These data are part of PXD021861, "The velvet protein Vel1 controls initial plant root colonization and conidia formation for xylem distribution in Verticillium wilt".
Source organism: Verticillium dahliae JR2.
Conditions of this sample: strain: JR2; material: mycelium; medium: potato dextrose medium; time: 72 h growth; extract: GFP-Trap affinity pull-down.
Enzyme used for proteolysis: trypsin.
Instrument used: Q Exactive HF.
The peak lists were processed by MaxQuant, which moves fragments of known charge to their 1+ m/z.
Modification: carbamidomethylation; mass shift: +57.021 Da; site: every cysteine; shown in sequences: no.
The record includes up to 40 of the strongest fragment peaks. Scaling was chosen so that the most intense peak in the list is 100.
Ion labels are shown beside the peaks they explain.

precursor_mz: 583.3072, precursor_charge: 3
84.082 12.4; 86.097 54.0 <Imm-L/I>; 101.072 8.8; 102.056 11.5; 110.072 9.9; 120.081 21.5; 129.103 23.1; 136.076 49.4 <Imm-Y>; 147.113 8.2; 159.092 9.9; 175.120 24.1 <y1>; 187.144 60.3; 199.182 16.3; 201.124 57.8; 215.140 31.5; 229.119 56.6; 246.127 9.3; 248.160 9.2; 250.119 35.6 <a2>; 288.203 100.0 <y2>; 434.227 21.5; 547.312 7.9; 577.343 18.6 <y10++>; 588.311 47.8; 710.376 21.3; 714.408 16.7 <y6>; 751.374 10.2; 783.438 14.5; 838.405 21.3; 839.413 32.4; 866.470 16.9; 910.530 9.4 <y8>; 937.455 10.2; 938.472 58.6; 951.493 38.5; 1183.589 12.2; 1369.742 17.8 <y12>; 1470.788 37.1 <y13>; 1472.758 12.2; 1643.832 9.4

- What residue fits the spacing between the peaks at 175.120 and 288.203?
  Gap: 113.083 | Match: leucine or isoleucine (L/I) | Residue mass: 113.084

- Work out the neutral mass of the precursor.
  1746.900 Da, i.e. (m/z − 1.00728) × 3.

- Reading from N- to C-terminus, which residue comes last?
  It is arginine (R).

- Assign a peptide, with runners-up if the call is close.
  NYTTDSRPVPITDIR, probability 0.90

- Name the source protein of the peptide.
  7alpha-cephem-methoxylase P8 chain (BJF96_g292, A0A2J8F8M8), residues 36 to 50.

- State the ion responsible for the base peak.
  m/z 288.203 is due to y2, that is, the last 2 residues (IR), charge 1+.

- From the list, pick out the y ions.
  y1, y2, y6, y8, y10, y12 and y13.

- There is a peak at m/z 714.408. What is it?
  Identity of m/z 714.408: y6 - the last 6 residues (PITDIR), charge 1+.